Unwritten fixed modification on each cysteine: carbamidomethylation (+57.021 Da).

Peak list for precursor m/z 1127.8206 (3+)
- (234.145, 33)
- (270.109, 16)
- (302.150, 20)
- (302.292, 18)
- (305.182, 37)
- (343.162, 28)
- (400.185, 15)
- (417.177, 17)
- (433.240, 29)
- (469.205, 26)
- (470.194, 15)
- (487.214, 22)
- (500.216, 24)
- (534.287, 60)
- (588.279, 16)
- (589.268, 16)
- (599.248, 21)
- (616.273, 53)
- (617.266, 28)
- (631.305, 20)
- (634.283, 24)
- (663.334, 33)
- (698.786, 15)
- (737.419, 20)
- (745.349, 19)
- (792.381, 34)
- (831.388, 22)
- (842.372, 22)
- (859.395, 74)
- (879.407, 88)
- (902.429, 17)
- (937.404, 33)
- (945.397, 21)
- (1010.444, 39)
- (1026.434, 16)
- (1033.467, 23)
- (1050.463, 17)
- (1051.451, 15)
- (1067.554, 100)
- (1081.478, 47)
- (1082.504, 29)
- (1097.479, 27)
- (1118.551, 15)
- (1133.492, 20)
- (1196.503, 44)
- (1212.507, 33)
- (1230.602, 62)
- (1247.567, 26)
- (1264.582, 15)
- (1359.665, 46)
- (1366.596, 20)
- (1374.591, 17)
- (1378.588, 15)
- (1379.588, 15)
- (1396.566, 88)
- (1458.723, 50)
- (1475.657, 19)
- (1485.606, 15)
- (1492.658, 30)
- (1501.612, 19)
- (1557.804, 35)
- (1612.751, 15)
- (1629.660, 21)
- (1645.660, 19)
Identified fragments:
mz,ion
234.145,y2
270.109,PGD internal
302.150,FPG internal
305.182,y3
343.162,b3
400.185,b4
417.177,FPGD internal
433.240,y4
469.205,b5-H2O
470.194,b5-NH3
487.214,b5
534.287,y5
616.273,b6-H2O
631.305,PGDFTL internal
634.283,b6
663.334,y6
698.786,y12-H2O 2+
792.381,y7
879.407,y8
945.397,y17 2+
1010.444,y9
1050.463,b10
1081.478,y10
1133.492,b11-H2O
1196.503,y11
1247.567,b12-NH3
1264.582,b12
1374.591,y26 2+
1396.566,y12-H2O
1475.657,b15-NH3
1492.658,b15
1501.612,y13
1645.660,y15
Interpretation: NVEGSFPGDFTLGGNPFGSSW[Dioxidation]DAMSEETQASK
Match confidence: 85%
Competing matches: none in contention
Calculated monoisotopic mass: 3380.4415 Da; Precursor error: -0.5 ppm; Explained intensity: 53%; Backbone bonds with an ion: 19 of 31; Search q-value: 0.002; Stretches of unproven order: N1-E3, P7-F10, T11-L12, G13-N15, P16-F17, G18-S19, S20-W21, S31-K32

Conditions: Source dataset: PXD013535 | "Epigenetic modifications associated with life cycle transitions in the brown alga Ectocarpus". The sample is from Ectocarpus siliculosus. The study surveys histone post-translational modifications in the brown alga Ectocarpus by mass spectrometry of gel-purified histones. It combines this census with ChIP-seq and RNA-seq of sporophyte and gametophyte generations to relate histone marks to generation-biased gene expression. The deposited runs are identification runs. Cleavage enzyme: trypsin. Acquisition: HCD on Q Exactive HF-X.